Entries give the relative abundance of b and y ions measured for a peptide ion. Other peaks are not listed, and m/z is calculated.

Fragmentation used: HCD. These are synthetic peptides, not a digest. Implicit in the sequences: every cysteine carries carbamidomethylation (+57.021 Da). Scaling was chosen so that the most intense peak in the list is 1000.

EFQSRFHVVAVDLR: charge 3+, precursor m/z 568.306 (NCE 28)
Masse 175.12, Int. 40 "y1"; Masse 277.12, Int. 20 "b2"; Masse 288.20, Int. 1000 "y2"; Masse 403.23, Int. 20 "y3"; Masse 454.77, Int. 20 "y8++"
Masse 466.72, Int. 490 "b7++"; Masse 516.26, Int. 350 "b8++"; Masse 565.79, Int. 180 "b9++"; Masse 573.34, Int. 280 "y5"; Masse 601.31, Int. 110 "b10++"
Masse 648.31, Int. 20 "b5"; Masse 649.87, Int. 80 "y11++"; Masse 672.40, Int. 360 "y6"; Masse 708.36, Int. 240 "b12++"; Masse 713.90, Int. 140 "y12++"
Masse 771.47, Int. 90 "y7"; Masse 787.43, Int. 20 "y13++"; Masse 795.38, Int. 30 "b6"; Masse 932.44, Int. 80 "b7"; Masse 1031.51, Int. 20 "b8"

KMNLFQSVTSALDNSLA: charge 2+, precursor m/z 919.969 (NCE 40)
Masse 203.14, Int. 800 "y2"; Masse 290.17, Int. 100 "y3"; Masse 374.19, Int. 517 "b3"; Masse 487.27, Int. 967 "b4"; Masse 525.28, Int. 433 "b9++"
Masse 568.79, Int. 117 "b10++"; Masse 634.34, Int. 867 "b5"; Masse 762.40, Int. 933 "b6"; Masse 849.43, Int. 1000 "b7"; Masse 948.50, Int. 1000 "b8"
Masse 1049.54, Int. 400 "b9"; Masse 1136.58, Int. 150 "b10"; Masse 1207.61, Int. 417 "b11"

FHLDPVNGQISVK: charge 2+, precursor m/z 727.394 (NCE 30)
Masse 147.11, Int. 80 "y1"; Masse 246.18, Int. 40 "y2"; Masse 285.13, Int. 1000 "b2"; Masse 333.21, Int. 100 "y3"; Masse 398.22, Int. 300 "b3"
Masse 446.30, Int. 60 "y4"; Masse 504.75, Int. 10 "b9++"; Masse 513.25, Int. 300 "b4"; Masse 574.36, Int. 10 "y5"; Masse 604.81, Int. 10 "b11++"
Masse 631.38, Int. 50 "y6"; Masse 653.86, Int. 220 "y12++"; Masse 709.37, Int. 50 "b6"; Masse 745.42, Int. 80 "y7"; Masse 823.41, Int. 30 "b7"
Masse 844.49, Int. 20 "y8"; Masse 880.43, Int. 20 "b8"; Masse 941.54, Int. 670 "y9"; Masse 1008.49, Int. 60 "b9"; Masse 1056.57, Int. 320 "y10"
Masse 1121.57, Int. 30 "b10"; Masse 1169.65, Int. 390 "y11"; Masse 1208.61, Int. 10 "b11"

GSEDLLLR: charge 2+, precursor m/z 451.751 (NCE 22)
Masse 145.06, Int. 410 "b2"; Masse 175.12, Int. 270 "y1"; Masse 257.69, Int. 20 "y4++"; Masse 274.10, Int. 70 "b3"; Masse 288.20, Int. 570 "y2"
Masse 379.72, Int. 150 "y6++"; Masse 389.13, Int. 150 "b4"; Masse 401.29, Int. 720 "y3"; Masse 423.24, Int. 160 "y7++"; Masse 502.21, Int. 150 "b5"
Masse 514.37, Int. 430 "y4"; Masse 615.30, Int. 70 "b6"; Masse 629.40, Int. 1000 "y5"; Masse 728.38, Int. 30 "b7"; Masse 758.44, Int. 640 "y6"

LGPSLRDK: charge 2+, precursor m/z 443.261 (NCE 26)
Masse 147.11, Int. 50 "y1"; Masse 171.11, Int. 70 "b2"; Masse 358.21, Int. 1000 "y6++"; Masse 386.72, Int. 590 "y7++"; Masse 418.24, Int. 20 "y3"
Masse 531.32, Int. 40 "y4"; Masse 618.36, Int. 120 "y5"; Masse 715.41, Int. 180 "y6"; Masse 739.41, Int. 40 "b7"; Masse 772.43, Int. 250 "y7"

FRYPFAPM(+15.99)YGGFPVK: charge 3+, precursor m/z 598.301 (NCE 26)
Masse 147.11, Int. 30 "y1"; Masse 282.65, Int. 10 "b4++"; Masse 304.18, Int. 10 "b2"; Masse 343.23, Int. 50 "y3"; Masse 384.21, Int. 20 "y7++"
Masse 391.70, Int. 80 "b6++"; Masse 440.23, Int. 70 "b7++"; Masse 467.24, Int. 30 "b3"; Masse 506.25, Int. 1000 "y9++"; Masse 513.75, Int. 50 "b8++"
Masse 541.77, Int. 40 "y10++"; Masse 547.32, Int. 20 "y5"; Masse 595.28, Int. 20 "b9++"; Masse 604.35, Int. 90 "y6"; Masse 663.83, Int. 10 "y12++"
Masse 711.36, Int. 120 "b5"; Masse 767.41, Int. 190 "y7"; Masse 782.40, Int. 640 "b6"; Masse 914.44, Int. 60 "y8"; Masse 1011.50, Int. 130 "y9"
Masse 1026.49, Int. 30 "b8"

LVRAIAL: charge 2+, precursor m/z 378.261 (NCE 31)
Masse 132.10, Int. 1000 "y1"; Masse 203.14, Int. 370 "y2"; Masse 213.16, Int. 40 "b2"; Masse 369.26, Int. 110 "b3"; Masse 440.30, Int. 330 "b4"
Masse 543.36, Int. 120 "y5"; Masse 553.38, Int. 410 "b5"; Masse 624.42, Int. 220 "b6"; Masse 642.43, Int. 50 "y6"

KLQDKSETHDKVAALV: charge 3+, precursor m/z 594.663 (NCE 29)
Masse 118.09, Int. 529 "y1"; Masse 231.17, Int. 368 "y2"; Masse 242.19, Int. 74 "b2"; Masse 370.24, Int. 59 "b3"; Masse 426.75, Int. 59 "y8++"
Masse 477.27, Int. 103 "y9++"; Masse 485.27, Int. 221 "b4"; Masse 534.28, Int. 118 "b9++"; Masse 585.31, Int. 177 "y11++"; Masse 591.79, Int. 118 "b10++"
Masse 613.37, Int. 44 "b5"; Masse 649.36, Int. 103 "y12++"; Masse 655.84, Int. 132 "b11++"; Masse 705.37, Int. 177 "b12++"; Masse 706.87, Int. 44 "y13++"
Masse 715.43, Int. 44 "y7"; Masse 740.89, Int. 279 "b13++"; Masse 770.90, Int. 147 "y14++"; Masse 776.41, Int. 1000 "b14++"; Masse 827.44, Int. 177 "y15++"
Masse 829.44, Int. 103 "b7"; Masse 832.95, Int. 662 "b15++"; Masse 930.49, Int. 44 "b8"; Masse 1182.57, Int. 44 "b10"

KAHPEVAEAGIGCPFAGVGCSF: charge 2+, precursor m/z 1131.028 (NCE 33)
Masse 166.09, Int. 130 "y1"; Masse 200.14, Int. 230 "b2"; Masse 253.12, Int. 670 "y2"; Masse 337.20, Int. 1000 "b3"; Masse 413.15, Int. 550 "y3"
Masse 470.17, Int. 300 "y4"; Masse 552.30, Int. 130 "b11++"; Masse 563.29, Int. 210 "b5"; Masse 569.24, Int. 270 "y5"; Masse 580.81, Int. 150 "b12++"
Masse 626.26, Int. 590 "y6"; Masse 660.82, Int. 560 "b13++"; Masse 662.36, Int. 390 "b6"; Masse 697.30, Int. 550 "y7"; Masse 709.35, Int. 170 "b14++"
Masse 733.40, Int. 300 "b7"; Masse 782.88, Int. 330 "b15++"; Masse 818.40, Int. 310 "b16++"; Masse 846.91, Int. 430 "b17++"; Masse 862.44, Int. 480 "b8"
Masse 896.45, Int. 200 "b18++"; Masse 924.96, Int. 70 "b19++"; Masse 933.48, Int. 470 "b9"; Masse 941.42, Int. 980 "y9"; Masse 990.50, Int. 490 "b10"
Masse 1103.58, Int. 720 "b11"; Masse 1158.47, Int. 90 "y11"; Masse 1160.61, Int. 380 "b12"; Masse 1320.64, Int. 660 "b13"; Masse 1417.69, Int. 50 "b14"
Masse 1635.79, Int. 70 "b16"

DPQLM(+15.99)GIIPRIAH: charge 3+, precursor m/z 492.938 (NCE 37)
Masse 156.08, Int. 490 "y1"; Masse 213.09, Int. 110 "b2"; Masse 227.11, Int. 70 "y2"; Masse 297.18, Int. 150 "y5++"; Masse 340.20, Int. 30 "y3"
Masse 341.15, Int. 120 "b3"; Masse 353.72, Int. 120 "y6++"; Masse 438.77, Int. 80 "y8++"; Masse 454.23, Int. 50 "b4"; Masse 496.30, Int. 40 "y4"
Masse 512.29, Int. 90 "y9++"; Masse 568.83, Int. 30 "y10++"; Masse 593.35, Int. 1000 "y5"; Masse 601.27, Int. 20 "b5"; Masse 658.29, Int. 20 "b6"
Masse 706.44, Int. 380 "y6"; Masse 771.37, Int. 10 "b7"; Masse 819.52, Int. 50 "y7"; Masse 876.54, Int. 300 "y8"; Masse 1023.58, Int. 30 "y9"